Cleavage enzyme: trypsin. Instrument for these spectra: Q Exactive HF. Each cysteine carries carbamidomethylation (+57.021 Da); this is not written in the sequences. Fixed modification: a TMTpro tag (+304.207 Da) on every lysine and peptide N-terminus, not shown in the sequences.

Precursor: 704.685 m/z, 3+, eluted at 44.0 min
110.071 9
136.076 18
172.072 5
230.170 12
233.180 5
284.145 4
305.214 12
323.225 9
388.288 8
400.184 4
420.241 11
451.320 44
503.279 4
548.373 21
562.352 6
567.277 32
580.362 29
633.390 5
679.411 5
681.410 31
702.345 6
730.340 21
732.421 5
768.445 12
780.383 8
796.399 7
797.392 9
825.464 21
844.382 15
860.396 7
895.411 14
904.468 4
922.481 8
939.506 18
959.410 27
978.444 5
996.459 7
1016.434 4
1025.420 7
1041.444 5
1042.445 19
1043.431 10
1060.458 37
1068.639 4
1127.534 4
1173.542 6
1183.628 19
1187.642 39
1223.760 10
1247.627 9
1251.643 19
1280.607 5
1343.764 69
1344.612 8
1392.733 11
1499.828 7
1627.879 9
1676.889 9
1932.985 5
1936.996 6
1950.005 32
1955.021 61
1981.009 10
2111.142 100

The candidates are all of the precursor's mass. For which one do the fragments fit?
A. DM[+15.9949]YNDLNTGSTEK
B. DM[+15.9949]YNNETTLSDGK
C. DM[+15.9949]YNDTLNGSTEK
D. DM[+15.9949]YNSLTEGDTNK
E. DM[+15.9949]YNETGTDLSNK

Option C, DM[+15.9949]YNDTLNGSTEK. Number of matched b and y ions: 11 for A, 5 for B, 14 for C, 5 for D and 5 for E.

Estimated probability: 99%
Explained peaks:
451.320,y1
1060.458,b6
567.277,b2
681.410,y3
580.362,y2
959.410,b5
825.464,y5
730.340,b3
1042.445,b6-H2O
1251.643,y9-NH3
136.076,imm. Y
939.506,y6
844.382,b4
895.411,b5-CH4SO
305.214,intact tag
768.445,y4
420.241,b1
1043.431,b6-NH3
780.383,b4-CH4SO
1344.612,b9
922.481,y6-NH3
996.459,b6-CH4SO
702.345,a3
562.352,y2-H2O
1173.542,b7
172.072,internal-NG
1280.607,b9-CH4SO
503.279,b2-CH4SO